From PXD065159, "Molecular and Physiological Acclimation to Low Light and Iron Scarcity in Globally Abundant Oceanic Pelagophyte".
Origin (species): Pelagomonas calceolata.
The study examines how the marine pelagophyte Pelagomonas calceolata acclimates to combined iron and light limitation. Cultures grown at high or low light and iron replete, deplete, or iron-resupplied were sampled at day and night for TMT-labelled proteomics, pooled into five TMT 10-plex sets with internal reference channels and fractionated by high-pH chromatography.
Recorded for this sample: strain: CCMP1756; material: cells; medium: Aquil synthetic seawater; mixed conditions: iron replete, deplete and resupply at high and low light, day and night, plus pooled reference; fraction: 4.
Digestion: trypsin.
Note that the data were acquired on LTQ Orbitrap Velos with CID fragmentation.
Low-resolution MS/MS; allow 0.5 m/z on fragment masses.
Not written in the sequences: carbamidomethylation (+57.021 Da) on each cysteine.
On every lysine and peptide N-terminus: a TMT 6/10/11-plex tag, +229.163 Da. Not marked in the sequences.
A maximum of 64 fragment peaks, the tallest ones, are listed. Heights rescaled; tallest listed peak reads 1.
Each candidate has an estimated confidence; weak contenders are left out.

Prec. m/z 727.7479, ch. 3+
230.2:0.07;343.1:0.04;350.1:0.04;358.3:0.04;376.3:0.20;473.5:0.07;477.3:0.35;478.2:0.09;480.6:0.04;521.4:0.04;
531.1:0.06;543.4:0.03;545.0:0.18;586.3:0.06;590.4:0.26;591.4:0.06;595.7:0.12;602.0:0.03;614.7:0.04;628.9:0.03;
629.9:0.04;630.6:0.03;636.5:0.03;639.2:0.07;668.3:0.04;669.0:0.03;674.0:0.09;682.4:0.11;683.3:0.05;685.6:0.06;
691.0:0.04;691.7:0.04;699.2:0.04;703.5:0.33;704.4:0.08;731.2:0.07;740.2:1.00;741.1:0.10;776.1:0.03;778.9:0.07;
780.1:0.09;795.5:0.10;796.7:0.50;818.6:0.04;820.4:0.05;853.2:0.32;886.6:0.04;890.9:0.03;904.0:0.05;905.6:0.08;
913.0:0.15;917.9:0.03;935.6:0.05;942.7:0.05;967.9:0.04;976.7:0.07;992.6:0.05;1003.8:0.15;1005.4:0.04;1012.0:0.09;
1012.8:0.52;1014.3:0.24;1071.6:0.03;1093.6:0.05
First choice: QANRIFETSSDLLTK
Estimated probability: 99%
Modifications: only the fixed ones
Elemental formula: C90[13C]8H163N23[15N]2O30
Calculated mass: 2180.2207 Da
Intensity explained: 56%
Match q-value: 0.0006
Precursor neutral mass: 2180.222 Da
Residues the ladder does not order: Q1-N3, R4-E7
Peak labels:
mz,ion
376.3,y1
477.3,y2
478.2,y2 isotope
543.4,b3
545.0,b7^2
590.4,y3
591.4,y3 isotope
595.7,b8^2
682.4,b10^2 or b4-NH3
703.5,y4
704.4,y4 isotope
740.2,b11^2
795.5,b5-NH3
796.7,b12^2
818.6,y5
853.2,b13^2
905.6,y6
992.6,y7
1093.6,y8